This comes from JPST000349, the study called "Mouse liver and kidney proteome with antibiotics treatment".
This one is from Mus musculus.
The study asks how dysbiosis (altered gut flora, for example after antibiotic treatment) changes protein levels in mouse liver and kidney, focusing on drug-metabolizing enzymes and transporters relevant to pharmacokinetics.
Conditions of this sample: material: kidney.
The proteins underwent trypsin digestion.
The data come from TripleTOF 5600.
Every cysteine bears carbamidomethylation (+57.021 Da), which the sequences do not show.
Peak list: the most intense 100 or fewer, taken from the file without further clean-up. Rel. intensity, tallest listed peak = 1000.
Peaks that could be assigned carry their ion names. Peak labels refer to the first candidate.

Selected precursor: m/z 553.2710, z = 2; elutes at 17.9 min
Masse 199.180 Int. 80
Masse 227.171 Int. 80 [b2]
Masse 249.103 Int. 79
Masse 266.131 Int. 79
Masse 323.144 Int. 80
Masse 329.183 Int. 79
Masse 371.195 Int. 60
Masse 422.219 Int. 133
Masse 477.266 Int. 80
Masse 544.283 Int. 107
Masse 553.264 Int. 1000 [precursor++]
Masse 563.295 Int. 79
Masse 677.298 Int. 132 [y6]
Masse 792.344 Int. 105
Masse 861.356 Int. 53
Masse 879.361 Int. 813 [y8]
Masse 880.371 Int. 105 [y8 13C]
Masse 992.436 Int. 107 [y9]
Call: LLSDNTDEAK
Match probability: 0.90
Mods: none
Molecular formula: C45H76N12O20
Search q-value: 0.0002
Protein match: Tetraspanin-8 (Tspan8, Q8R3G9)
Residues: 127-136
Protein's organism: Mus musculus
Stretches of unproven order: S3-D4, N5-K10